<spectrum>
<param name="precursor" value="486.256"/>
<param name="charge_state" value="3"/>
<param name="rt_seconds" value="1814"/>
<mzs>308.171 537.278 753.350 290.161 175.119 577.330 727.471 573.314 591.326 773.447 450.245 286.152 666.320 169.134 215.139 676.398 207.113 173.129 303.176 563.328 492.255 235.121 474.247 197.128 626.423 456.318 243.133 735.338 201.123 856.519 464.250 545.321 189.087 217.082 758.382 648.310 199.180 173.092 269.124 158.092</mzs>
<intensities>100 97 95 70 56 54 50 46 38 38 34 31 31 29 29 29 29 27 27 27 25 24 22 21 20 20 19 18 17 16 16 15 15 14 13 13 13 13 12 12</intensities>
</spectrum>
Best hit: GIHPSVISESFQR - near certain, 99%
Modifications: none; Elemental formula: C64H101N19O20; Share of listed intensity explained: 66%; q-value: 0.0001; Protein match: T-complex protein 1 subunit delta (MMYC01_202594, A0A175WAP0); Neutral mass: 1455.746 Da; Stretches of unproven order: G1-H3, P4-S5
Ions assigned:
308.171 b3
537.278 y4
753.350 y6
290.161 b3-H2O
175.119 y1
573.314 b6-H2O
591.326 b6
450.245 y3
286.152 y2-NH3
666.320 y5
173.129 int(IS-CO)
303.176 y2
563.328 a6
492.255 b5
235.121 int(HP)
474.247 b5-H2O
735.338 y6-H2O
201.123 int(IS)
189.087 int(SE-CO)
217.082 int(SE)
648.310 y5-H2O
158.092 y1-NH3

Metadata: The sample comes from Madurella mycetomatis. Conditions of this sample: strain: MM55; material: mycelia; treatment: iron limitation; time: 7 days; medium: iron-deplete yeast nitrogen base with glucose and glutamine, pH 6.5; extract: SDS lysate, FASP tryptic digest. The peptides result from digestion with trypsin. Note that the data were acquired on Q Exactive with HCD fragmentation.